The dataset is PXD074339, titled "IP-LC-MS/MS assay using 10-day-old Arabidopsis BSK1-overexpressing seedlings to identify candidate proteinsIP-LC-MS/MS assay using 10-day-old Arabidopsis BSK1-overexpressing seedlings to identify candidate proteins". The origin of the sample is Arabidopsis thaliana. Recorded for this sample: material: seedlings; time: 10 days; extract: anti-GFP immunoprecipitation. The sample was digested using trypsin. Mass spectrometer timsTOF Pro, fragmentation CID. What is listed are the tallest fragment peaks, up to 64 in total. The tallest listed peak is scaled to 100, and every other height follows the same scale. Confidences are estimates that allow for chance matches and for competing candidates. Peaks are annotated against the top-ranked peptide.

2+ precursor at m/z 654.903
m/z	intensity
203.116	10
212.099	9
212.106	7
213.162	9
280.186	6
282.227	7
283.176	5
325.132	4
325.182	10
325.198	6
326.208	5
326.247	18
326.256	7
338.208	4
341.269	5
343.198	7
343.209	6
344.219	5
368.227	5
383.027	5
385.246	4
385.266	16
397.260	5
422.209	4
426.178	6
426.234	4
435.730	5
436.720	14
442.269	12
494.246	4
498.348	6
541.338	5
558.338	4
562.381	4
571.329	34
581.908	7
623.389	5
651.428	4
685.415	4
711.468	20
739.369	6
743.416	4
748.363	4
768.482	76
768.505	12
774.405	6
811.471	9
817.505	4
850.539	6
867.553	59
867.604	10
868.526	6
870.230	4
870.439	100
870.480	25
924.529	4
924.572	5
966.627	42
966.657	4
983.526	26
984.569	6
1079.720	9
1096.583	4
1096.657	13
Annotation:
* 212.106 = b2-H2O+
* 325.182 = b3-H2O+
* 343.198 = b3+
* 368.227 = y3-NH3+
* 385.266 = y3+
* 442.269 = b4+
* 498.348 = y4+
* 541.338 = b5+
* 711.468 = y6+
* 768.482 = y7+
* 811.471 = b8+
* 850.539 = y8-NH3+
* 867.553 = y8+
* 924.572 = b9+
* 966.627 = y9+
* 1079.720 = y10+
Best candidate: [+57.0215]-ATLVVGNVLPLR
Conf.: long shot
Measured neutral mass: 1307.791 Da